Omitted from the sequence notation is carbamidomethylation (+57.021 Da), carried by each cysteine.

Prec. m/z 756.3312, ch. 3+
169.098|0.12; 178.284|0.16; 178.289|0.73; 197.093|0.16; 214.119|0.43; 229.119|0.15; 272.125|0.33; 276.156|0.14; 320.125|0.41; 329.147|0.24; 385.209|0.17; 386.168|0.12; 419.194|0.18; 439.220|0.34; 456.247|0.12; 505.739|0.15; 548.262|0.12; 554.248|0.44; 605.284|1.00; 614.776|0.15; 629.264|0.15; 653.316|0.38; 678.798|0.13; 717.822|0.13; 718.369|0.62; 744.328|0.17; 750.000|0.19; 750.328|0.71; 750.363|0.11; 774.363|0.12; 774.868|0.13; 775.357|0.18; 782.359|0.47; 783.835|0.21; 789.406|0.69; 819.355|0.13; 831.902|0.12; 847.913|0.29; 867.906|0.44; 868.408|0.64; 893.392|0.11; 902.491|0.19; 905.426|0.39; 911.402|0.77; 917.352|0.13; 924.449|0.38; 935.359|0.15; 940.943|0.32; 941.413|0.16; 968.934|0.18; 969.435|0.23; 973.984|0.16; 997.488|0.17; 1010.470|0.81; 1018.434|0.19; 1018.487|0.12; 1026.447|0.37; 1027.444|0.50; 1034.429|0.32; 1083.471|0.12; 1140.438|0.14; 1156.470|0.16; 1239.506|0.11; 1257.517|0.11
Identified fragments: 276.156 -> y_2, 439.220 -> y_3, 554.248 -> y_4, 653.316 -> y_5, 782.359 -> y_6, 911.402 -> y_7, 1010.470 -> y_8, 505.739 -> y_8^2+, 783.835 -> y_13^2+, 819.355 -> y_14^2+, 941.413 -> y_16^2+, 1027.444 -> y_18^2+, 214.119 -> b_2, 329.147 -> b_3, 386.168 -> b_4, 1257.517 -> b_12, 893.392 -> y_7-H2O, 1018.434 -> y_18-H2O^2+, 197.093 -> b_2-NH3, 1140.438 -> b_11-H2O, 1239.506 -> b_12-H2O, 750.328 -> parent-H2O^3+, 385.209 -> internal GVVE
Leading candidate: VNDGPFADFNGVVEEVDYEK plus an aluminium ion in place of three protons (+23.958 Da), site not determined
Probability: 90%
Alternative assignments: nothing close
Protein: Transcription termination/antitermination protein NusG (nusG, P0AFG1)
Species: Escherichia coli
Measured neutral mass: 2265.972 Da

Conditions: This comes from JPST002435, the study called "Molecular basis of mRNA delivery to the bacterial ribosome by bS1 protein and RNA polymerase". Sample species: Escherichia coli. Recorded for this sample: fraction: peptide SEC fraction 8. Protein cleavage by trypsin. Note that the data were acquired on Orbitrap Fusion Lumos with HCD fragmentation.